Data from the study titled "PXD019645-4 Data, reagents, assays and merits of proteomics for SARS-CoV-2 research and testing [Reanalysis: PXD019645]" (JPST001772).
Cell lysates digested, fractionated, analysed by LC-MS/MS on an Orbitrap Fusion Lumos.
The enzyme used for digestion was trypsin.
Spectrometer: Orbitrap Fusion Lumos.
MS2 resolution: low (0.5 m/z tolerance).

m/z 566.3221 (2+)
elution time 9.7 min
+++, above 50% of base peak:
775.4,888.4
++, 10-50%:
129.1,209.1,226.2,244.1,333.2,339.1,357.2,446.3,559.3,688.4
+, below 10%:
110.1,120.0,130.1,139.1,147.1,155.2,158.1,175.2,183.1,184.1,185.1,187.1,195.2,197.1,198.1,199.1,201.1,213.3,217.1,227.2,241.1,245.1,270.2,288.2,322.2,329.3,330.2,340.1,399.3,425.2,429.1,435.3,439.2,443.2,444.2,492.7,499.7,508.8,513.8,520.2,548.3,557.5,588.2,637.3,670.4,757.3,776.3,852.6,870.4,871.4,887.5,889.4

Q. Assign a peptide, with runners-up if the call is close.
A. DKLSELLASR (confidence 0.99)

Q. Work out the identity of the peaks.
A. y1-17 = 158.1 | y1 = 175.2 | b2-18 = 226.2 | b2 = 244.1 | a3 = 329.3 | y3 = 333.2 | b3-18 = 339.1 | b3 = 357.2 | b4 = 444.2 | y4 = 446.3 | y9(2+) = 508.8 | precursor-18(2+) = 557.5 | y5 = 559.3 | y6-18 = 670.4 | y6 = 688.4 | y7-18 = 757.3 | y7 = 775.4 | y7 M+1 = 776.3 | b8 = 870.4 | y8 = 888.4 | y8 M+1 = 889.4

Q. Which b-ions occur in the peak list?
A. b2, b3, b4 and b8.